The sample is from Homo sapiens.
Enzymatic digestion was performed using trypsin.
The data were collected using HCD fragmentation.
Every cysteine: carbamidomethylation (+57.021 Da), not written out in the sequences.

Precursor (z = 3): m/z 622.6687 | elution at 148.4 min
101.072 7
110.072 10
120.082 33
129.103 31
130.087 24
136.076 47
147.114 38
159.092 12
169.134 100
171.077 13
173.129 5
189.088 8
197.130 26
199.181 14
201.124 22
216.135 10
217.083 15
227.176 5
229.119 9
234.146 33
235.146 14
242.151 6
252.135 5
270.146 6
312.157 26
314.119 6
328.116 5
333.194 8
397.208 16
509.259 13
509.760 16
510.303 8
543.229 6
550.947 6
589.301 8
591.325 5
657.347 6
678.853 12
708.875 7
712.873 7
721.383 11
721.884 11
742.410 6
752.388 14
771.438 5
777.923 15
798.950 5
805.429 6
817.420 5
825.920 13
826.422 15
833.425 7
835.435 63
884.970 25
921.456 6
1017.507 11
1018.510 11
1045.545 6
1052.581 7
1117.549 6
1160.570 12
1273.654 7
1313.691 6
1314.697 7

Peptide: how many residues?
Its length is 16 residues.

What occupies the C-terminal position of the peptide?
Residue: lysine (K).

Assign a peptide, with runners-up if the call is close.
PVDLQNFGLRTDIYSK, 0.99

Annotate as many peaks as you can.
a2 169.134
y14^2+ 835.435
immonium Y 136.076
y1 147.114
y2 234.146
immonium F 120.082
y1-18 129.103
b2 197.130
b3 312.157
y15^2+ 884.970
y1-17 130.087
DL-28 internal 201.124
y3 397.208
y14-18^2+ 826.422
TD internal 217.083
y13^2+ 777.923
b12^2+ 678.853
y12^2+ isotope 721.884
y12^2+ 721.383
y2-18 216.135
DL internal 229.119
TD-28 internal 189.088
immonium Q 101.072
y9 1052.581
y11 isotope 1314.697
y11 1313.691
y11^2+ 657.347
LQ internal 242.151
y10-18^2+ 591.325

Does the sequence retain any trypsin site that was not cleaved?
Yes: after R10 (1 in all).

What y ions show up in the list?
y1, y2, y3, y9, y11, y12, y13, y14 and y15.

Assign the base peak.
m/z 169.134 is a2: the first 2 residues (PV), charge 1+, minus CO.